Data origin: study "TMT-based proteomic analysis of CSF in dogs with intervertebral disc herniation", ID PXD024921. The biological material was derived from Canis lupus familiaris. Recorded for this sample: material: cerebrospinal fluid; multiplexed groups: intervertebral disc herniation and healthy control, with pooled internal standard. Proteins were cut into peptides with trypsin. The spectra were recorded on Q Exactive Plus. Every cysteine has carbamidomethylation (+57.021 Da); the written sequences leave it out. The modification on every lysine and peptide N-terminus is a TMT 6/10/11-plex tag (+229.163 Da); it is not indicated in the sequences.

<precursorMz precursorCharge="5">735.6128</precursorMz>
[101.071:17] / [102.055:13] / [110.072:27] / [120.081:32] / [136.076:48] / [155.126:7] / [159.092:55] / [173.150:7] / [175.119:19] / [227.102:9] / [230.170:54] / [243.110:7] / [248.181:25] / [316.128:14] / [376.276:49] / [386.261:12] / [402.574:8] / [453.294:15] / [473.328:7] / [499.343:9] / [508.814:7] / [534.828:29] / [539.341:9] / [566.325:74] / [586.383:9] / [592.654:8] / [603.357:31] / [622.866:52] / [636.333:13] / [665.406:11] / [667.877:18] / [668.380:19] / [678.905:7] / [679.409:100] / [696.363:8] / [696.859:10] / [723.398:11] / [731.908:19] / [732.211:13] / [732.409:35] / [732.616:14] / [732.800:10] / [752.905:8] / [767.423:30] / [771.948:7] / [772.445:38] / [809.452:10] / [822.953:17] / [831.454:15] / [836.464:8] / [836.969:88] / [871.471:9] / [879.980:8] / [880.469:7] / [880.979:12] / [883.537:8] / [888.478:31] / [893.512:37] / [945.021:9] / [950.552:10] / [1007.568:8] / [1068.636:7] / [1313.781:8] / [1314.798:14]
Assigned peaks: 376.276 y1 +K | 453.294 y4^2 +GKD | 1068.636 y5 +Y | 534.828 y5^2 | 603.357 y6^2 +H | 402.574 y6^3 | 667.877 y7^2 +E | 731.908 y8^2 +Q | 767.423 y9^2 +A | 831.454 y10^2 +Q | 888.478 y11^2 +N | 592.654 y11^3 | 945.021 y12^2 +L | 508.814 b6^2 | 566.325 b7^2 +D | 622.866 b8^2 +L | 679.409 b9^2 +I | 772.445 b10^2 +W | 836.969 b11^2 +E | 893.512 b12^2 +L | 723.398 y8-NH3^2 | 732.211 p-NH3^5 | 243.110 int NQ | 316.128 int WE | 101.071 Q immonium | 102.055 E immonium | 110.072 H immonium | 136.076 Y immonium | 159.092 W immonium | 230.170 whole tag | 668.380 y7^2+i | 732.409 p-NH3^5+i | 732.616 p-NH3^5+2i
First choice: SVGGKEDLIWELLNQAQEHYGKDK
Probability correct: 0.99
Mods: only the fixed ones
Molecular formula: C154[13C]16H269N37[15N]4O48
Share of listed intensity explained: 75%
Cleavages seen: 16 of 23
Measured neutral mass: 3673.028 Da